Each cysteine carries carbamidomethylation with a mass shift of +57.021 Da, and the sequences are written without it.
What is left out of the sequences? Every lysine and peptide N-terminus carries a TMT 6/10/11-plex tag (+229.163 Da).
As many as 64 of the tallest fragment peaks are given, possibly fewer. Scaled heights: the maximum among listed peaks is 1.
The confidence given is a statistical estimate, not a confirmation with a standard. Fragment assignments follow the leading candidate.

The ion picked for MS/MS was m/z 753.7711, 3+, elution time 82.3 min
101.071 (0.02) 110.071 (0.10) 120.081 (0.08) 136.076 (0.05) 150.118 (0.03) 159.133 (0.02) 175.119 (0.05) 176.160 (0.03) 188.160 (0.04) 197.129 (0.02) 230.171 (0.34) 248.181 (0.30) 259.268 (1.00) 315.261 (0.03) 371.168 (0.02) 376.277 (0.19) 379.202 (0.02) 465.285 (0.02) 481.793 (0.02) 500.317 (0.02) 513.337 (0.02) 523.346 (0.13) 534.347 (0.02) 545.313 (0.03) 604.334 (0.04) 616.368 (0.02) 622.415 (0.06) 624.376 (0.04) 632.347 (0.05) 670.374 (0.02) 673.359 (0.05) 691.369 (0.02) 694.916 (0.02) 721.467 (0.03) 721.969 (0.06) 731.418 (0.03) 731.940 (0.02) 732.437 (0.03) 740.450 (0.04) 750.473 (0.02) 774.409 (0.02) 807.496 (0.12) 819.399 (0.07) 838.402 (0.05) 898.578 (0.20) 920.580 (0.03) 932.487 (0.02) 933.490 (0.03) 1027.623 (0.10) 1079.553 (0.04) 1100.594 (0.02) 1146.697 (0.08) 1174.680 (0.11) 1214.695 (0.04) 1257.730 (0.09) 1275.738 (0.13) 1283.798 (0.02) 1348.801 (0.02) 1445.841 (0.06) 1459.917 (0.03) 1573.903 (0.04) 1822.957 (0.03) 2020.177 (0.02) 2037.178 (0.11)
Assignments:
376.277  y1 +K
523.346  y2 +F
622.415  y3 +V
750.473  y4 +Q
807.496  y5 +G
920.580  y6 +I
481.793  b4^2
670.374  b7^2 +EFT
898.578  b4-64
1027.623  b5-64
1275.738  b7-64
1445.841  b9-64
1573.903  b10-64
732.437  p-64^3
101.071  imm Q
120.081  imm F
230.171  cleaved tag
Candidate peptides:
1. M[Oxidation]KLDEFTIGQVFK [90%]
Formula: C96[13C]12H174N19[15N]3O27S | Monoisotopic mass: 2258.2953 Da | Precursor error: -1.7 ppm | Matched intensity: 34% | Cleavages seen: 7 of 12 | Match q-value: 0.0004 | Residues the ladder does not order: M1-D4, E5-T7

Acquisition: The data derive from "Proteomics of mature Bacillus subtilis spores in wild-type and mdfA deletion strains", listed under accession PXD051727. organism=Bacillus subtilis PY79. Digestion: trypsin. The data come from Orbitrap Fusion.